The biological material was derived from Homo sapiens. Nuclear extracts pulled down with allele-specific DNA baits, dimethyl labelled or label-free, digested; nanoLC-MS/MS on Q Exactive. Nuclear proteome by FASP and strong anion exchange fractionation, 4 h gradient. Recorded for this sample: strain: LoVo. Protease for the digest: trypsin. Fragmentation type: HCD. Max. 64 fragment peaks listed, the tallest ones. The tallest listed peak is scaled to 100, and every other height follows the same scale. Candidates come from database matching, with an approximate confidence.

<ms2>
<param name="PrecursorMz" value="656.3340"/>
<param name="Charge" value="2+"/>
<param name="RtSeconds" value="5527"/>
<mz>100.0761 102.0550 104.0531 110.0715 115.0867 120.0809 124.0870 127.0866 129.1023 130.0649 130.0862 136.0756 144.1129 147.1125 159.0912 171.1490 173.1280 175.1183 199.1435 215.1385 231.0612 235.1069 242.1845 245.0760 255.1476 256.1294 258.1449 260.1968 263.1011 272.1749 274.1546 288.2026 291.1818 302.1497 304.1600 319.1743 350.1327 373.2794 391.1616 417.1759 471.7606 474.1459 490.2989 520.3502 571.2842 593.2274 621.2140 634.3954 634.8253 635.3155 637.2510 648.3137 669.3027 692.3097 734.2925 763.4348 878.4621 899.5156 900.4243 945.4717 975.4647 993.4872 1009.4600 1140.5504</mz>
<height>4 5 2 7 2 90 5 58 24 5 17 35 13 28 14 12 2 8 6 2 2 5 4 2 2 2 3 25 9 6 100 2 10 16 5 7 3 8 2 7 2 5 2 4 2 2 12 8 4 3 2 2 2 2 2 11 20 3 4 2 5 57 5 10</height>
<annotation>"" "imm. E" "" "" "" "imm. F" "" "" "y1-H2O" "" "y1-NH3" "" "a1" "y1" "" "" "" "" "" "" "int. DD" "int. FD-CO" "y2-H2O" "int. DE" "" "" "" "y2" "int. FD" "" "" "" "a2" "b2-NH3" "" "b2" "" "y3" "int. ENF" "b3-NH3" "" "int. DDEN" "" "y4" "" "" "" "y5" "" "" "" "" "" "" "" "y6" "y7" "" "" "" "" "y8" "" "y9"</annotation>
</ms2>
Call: (+43.01)-KFDDENFILK
How sure: good
PTMs: carbamylation on the N-terminus | Monoisotopic mass: 1310.6507 Da | Cleavages seen: 9 of 9 | Species: Homo sapiens | Observed mass: 1310.653 Da